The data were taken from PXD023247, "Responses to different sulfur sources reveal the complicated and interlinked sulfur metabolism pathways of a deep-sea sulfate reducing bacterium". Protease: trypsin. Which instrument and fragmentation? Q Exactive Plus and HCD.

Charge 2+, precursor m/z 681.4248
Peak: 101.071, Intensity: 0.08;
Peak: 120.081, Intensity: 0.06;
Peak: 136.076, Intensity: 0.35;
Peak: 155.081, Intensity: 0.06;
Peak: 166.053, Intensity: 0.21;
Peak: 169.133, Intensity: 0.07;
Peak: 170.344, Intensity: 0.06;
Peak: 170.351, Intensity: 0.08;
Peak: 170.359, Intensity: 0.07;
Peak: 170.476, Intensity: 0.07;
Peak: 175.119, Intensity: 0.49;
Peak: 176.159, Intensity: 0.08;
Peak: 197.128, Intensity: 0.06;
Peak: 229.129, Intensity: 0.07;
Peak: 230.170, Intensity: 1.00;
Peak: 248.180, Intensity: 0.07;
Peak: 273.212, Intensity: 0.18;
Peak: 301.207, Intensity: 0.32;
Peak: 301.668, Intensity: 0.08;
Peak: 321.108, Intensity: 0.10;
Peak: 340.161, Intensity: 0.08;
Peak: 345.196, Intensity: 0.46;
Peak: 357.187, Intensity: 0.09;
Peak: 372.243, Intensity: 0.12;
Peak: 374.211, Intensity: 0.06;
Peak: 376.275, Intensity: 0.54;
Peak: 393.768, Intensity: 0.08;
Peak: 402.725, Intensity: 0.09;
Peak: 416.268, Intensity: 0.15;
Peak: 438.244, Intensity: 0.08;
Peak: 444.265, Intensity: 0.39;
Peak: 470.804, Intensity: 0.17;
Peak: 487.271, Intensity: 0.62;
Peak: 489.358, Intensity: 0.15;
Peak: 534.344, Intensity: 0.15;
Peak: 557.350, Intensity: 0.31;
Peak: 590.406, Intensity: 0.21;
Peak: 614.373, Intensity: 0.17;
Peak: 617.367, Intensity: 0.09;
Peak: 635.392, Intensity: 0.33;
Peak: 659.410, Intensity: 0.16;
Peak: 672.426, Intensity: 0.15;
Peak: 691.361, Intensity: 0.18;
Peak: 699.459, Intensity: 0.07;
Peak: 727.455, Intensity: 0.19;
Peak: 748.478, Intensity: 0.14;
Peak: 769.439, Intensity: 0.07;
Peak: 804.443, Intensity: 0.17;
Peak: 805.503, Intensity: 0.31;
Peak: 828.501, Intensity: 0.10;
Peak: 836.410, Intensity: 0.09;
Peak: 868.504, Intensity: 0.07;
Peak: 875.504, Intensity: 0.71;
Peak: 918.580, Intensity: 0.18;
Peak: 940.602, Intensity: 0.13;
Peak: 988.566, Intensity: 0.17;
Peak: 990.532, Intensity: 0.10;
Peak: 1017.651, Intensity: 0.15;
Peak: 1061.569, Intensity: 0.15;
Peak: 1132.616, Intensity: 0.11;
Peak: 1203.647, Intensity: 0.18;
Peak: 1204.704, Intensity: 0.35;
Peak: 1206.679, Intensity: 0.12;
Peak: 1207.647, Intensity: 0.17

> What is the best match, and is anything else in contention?
[TMT6plex]-DVLGLTGTK[TMT6plex]
Est. probability: 99%

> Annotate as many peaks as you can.
ion	m/z
y1+ +K[TMT6plex]	376.28
y3+ +GT	534.34
y4+ +T	635.39
y5+ +L	748.48
y6+ +G	805.50
y7+ +L	918.58
y8+ +V	1017.65
b1+ +[TMT6plex]-D	345.20
b2+ +V	444.27
b3+ +L	557.35
b4+ +G	614.37
b5+ +L	727.46
b6+ +T	828.50
a2+	416.27
a5+	699.46
intact tag	230.17

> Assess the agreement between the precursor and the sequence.
+1.4 ppm, based on a calculated m/z of 681.4239.

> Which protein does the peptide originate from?
(2Fe-2S)-binding protein (E8L03_08225, A0ABX6NGT5), residues 27 to 35 (other genes whose proteins hold it: 1).

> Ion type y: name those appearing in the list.
y1, y3, y4, y5, y6, y7 and y8.